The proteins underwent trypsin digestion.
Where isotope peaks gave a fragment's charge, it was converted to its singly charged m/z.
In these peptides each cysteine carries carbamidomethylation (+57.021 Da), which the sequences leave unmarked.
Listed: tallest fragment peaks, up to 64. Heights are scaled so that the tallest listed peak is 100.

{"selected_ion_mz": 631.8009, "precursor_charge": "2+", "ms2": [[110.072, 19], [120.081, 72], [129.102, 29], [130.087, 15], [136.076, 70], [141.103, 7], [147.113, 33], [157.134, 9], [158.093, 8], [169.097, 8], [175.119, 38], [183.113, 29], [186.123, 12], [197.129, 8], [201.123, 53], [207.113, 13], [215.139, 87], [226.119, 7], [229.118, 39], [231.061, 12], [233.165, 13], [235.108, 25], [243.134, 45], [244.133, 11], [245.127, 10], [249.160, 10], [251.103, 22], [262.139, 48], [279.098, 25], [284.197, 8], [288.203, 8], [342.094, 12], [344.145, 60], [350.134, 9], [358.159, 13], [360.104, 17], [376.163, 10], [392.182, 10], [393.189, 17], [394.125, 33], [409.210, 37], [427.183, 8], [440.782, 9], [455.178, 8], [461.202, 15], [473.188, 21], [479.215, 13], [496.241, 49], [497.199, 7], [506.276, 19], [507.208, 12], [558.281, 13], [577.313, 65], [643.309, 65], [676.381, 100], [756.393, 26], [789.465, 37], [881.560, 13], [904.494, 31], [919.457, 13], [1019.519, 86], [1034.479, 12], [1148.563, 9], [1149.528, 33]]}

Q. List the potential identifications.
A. IN[Deamidated]DYIFSFDK (confidence 0.99)

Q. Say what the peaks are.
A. imm(F) 120.08, y1-18 129.10, y1-17 130.09, imm(Y) 136.08, y1 147.11, a2 201.12, internal FS-28 207.11, b2 229.12, internal N[Deamidated]D 231.06, internal FS 235.11, internal DY-28 251.10, y2 262.14, internal DY 279.10, b3 344.15, internal SFD 350.13, y3-17 392.18, internal N[Deamidated]DY 394.13, y3 409.21, y4-17 479.22, y4 496.24, b4 507.21, y5 643.31, y6 756.39, y7 919.46, y8 1034.48